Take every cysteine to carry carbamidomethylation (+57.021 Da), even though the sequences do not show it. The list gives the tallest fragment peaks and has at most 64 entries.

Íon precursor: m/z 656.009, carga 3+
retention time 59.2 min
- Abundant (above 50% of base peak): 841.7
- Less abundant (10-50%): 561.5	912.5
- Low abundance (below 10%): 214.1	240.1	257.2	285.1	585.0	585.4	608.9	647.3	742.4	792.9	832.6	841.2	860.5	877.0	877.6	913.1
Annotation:
841.7,y16²⁺
561.5,y16³⁺
877.0,y17²⁺
912.5,y18²⁺
608.9,y18³⁺
214.1,b3
285.1,b4
257.2,a4
Possible identities:
* AAAAPTGAVADEEKPGLLER	0.90
PTMs: none
Elemental formula: C84H140N24O30
Monoisotopic mass: 1965.0167 Da
Share of listed intensity explained: 85%
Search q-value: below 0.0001
Protein: Ribosome biogenesis protein NOP53 (AB1Y20_013265, A0AB34IL11)
Location: 122-141
Order not fixed by the main ion series: P5-R20

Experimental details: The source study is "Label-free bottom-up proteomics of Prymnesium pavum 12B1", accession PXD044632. organism=Prymnesium parvum. Sample conditions: strain: 12B1; material: lyophilized cell pellet; extract: tryptic peptides (urea/SDS lysate). Cleaved with trypsin. Data were collected with CID fragmentation on Orbitrap Fusion. Low-resolution MS/MS; allow 0.5 m/z on fragment masses.